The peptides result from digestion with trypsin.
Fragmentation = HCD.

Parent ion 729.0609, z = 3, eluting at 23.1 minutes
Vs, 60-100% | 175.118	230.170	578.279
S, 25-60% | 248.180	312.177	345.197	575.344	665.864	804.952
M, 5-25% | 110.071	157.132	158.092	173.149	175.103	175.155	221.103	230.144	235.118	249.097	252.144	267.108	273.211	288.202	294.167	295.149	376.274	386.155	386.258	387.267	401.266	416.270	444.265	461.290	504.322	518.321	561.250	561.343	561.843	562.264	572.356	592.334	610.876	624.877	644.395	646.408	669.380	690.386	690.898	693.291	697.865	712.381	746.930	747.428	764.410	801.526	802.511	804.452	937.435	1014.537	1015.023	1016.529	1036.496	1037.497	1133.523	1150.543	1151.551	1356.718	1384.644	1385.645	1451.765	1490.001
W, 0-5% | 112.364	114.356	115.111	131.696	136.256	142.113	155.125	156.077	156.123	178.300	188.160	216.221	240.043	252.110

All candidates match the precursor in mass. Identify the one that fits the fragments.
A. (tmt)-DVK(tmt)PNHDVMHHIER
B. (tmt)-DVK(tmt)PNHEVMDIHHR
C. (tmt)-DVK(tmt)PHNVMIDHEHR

Result: C, (tmt)-DVK(tmt)PHNVMIDHEHR. Matched b and y ions per candidate: 8 for A, 9 for B and 17 for C.

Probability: 99%
Fragment ions: 230.170 = intact tag; 578.279 = y4; 175.118 = y1; 312.177 = y2; 345.197 = b1; 575.344 = b6(2+); 110.071 = imm. H; 401.266 = b3(2+); 624.877 = b7(2+); 444.265 = b2; 518.321 = b5(2+); 937.435 = y7; 804.452 = b10(2+); 801.526 = b3; 295.149 = y2-NH3; 235.118 = internal PH; 267.108 = internal HE; 1384.644 = y11; 158.092 = y1-NH3; 249.097 = internal HE-H2O; 294.167 = y2-H2O; 747.428 = b9(2+) isotope; 561.250 = y4-NH3; 1150.543 = y9; 416.270 = a2; 1133.523 = y9-NH3; 690.386 = b8(2+); 1036.496 = y8; 746.930 = b9(2+); 252.110 = internal HN